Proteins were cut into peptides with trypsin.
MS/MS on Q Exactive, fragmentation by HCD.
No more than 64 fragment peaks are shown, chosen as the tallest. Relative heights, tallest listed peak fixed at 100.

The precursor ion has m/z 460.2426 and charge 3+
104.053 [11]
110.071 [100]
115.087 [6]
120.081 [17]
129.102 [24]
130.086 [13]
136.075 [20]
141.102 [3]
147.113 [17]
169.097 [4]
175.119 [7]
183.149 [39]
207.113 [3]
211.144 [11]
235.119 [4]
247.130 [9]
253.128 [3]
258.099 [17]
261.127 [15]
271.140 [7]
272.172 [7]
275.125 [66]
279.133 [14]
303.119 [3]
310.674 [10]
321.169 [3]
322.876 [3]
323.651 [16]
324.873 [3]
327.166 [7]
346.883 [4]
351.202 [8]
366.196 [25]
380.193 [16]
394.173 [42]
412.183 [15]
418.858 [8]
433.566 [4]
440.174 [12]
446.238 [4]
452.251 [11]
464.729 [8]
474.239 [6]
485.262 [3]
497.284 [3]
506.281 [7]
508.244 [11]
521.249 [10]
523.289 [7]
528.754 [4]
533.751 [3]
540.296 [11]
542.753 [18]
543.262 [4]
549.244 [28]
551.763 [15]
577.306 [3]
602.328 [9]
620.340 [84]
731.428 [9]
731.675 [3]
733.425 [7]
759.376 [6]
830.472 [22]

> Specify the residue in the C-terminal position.
Lysine, K.

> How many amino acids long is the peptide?
12 amino acid residues.

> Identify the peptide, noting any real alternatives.
HHHHPLPATGFK
Match probability: 0.99

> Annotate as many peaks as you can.
110.07 [imm. H] | 120.08 [imm. F] | 129.10 [y1-H2O] | 130.09 [y1-NH3] | 141.10 [int(PA-CO)] | 147.11 [y1] | 169.10 [int(PA)] | 183.15 [int(PL-CO)] | 211.14 [int(PL)] | 235.12 [int(HP)] | 247.13 [a2] | 275.13 [b2] | 310.67 [y6++] | 323.65 [b5++] | 327.17 [int(PATG)] | 351.20 [y3] | 380.19 [b6++] | 394.17 [b3-H2O] | 412.18 [b3] | 452.25 [y4] | 485.26 [int(HHPL)] | 521.25 [a4] | 523.29 [y5] | 549.24 [b4] | 602.33 [y6-H2O] | 620.34 [y6] | 733.43 [y7] | 759.38 [b6] | 830.47 [y8]

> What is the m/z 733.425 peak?
m/z 733.425 corresponds to y7, i.e. the last 7 residues (LPATGFK), charge 1+.